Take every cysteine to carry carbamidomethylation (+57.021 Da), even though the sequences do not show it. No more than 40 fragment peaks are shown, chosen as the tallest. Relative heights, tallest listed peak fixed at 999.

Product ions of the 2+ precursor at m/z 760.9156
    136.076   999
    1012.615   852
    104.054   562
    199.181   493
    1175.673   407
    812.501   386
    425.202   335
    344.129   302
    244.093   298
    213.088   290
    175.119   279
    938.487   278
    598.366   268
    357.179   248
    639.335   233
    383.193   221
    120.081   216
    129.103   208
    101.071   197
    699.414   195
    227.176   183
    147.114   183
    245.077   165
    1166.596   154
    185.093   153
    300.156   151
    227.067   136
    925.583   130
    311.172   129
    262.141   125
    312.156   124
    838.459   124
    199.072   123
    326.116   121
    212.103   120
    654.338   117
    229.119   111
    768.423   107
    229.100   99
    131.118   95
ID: ILQDIADITIYDK, 99%
Mods: none
Elemental formula: C69H113N15O23
Calculated mass: 1519.8134 Da
Precursor error: +2.2 ppm
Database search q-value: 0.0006
From protein: Glycerate dehydrogenase (HMPREF9195_02296, A0AA87TE26)
Location: 20-32
Fragment ions:
  101.071 Q immonium
  129.103 y1-18
  136.076 Y immonium
  147.114 y1
  199.181 a2
  227.176 b2
  262.141 y2
  300.156 int. DIA
  357.179 int. LQD
  425.202 y3
  639.335 y5
  938.487 y8
  1166.596 y10

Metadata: Conditions of this sample: organism: Treponema sp. T19; material: cell pellet. Digestion: trypsin. Acquired on Q Exactive.